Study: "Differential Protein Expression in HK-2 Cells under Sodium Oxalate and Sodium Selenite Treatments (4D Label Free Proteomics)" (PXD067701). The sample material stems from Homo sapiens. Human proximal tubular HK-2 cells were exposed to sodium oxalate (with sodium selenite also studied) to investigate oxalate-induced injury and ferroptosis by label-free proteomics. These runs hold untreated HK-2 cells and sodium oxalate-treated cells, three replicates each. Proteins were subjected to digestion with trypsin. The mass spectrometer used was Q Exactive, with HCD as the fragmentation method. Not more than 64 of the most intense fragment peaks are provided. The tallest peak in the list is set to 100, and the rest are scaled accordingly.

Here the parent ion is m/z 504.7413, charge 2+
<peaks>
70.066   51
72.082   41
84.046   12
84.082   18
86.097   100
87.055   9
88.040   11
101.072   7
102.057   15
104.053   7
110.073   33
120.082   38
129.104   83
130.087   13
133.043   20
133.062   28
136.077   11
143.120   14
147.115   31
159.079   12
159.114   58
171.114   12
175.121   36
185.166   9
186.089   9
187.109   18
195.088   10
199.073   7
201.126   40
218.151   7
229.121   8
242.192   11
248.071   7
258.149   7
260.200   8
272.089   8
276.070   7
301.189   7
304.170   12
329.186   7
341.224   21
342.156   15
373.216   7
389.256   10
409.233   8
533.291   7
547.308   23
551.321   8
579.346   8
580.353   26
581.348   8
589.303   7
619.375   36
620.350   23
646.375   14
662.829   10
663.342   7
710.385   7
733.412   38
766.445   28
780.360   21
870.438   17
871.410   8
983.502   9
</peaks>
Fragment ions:
y1 175.121
y4 547.308
y5 646.375
y6 733.412
b2 276.070
a1 88.040
a2 248.071
immonium V 72.082
immonium L/I 86.097
immonium C(cam) 133.043
Interpretation: DC[Carbamidomethyl]SVC[Carbamidomethyl]LVR (more likely than not, 65%)
Measured neutral mass: 1007.468 Da